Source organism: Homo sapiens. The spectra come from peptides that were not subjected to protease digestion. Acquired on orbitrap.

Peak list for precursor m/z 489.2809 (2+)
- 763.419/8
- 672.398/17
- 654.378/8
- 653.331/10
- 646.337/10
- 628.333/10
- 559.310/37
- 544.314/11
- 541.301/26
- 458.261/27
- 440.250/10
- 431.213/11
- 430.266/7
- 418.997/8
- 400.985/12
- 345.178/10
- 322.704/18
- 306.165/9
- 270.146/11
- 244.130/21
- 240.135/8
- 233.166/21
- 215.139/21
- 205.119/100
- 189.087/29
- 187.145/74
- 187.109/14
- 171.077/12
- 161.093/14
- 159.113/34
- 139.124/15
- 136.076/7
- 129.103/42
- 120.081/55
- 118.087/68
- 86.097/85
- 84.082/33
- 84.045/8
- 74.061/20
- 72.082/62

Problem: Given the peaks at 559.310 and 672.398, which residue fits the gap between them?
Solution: With a residue mass of 113.084, leucine or isoleucine (L/I) matches the gap of 113.088.

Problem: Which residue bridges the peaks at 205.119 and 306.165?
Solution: The distance between the peaks is 101.046, which fits the residue mass of threonine (T), 101.048.

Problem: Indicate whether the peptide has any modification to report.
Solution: No modification to report.

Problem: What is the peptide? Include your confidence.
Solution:
- TLKDTITSV, probability 0.99

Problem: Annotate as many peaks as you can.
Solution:
- 118.087: y1+
- 205.119: y2+
- 306.165: y3+
- 763.419: y7+
- 215.139: b2+
- 458.261: b4+
- 559.310: b5+
- 672.398: b6+
- 187.109: y2-H2O+
- 440.250: b4-H2O+
- 541.301: b5-H2O+
- 654.378: b6-H2O+
- 74.061: a1+
- 187.145: a2+
- 430.266: a4+
- 161.093: TS-CO internal
- 171.077: TS-H2O internal
- 189.087: TS internal
- 244.130: KD internal
- 345.178: KDT internal
- 431.213: DTIT internal
- 72.082: immonium V
- 84.082: immonium K-NH3
- 86.097: immonium L/I

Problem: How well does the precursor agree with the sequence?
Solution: The calculated value is m/z 489.2793, and the resulting error is +3.2 ppm.

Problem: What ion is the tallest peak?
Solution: The peak at m/z 205.119 is assigned to y2+, which represents the last 2 residues (SV), charge 1+.

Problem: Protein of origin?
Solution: Conserved oligomeric Golgi complex subunit 5 (COG5, Q9UP83), residues 271 to 279.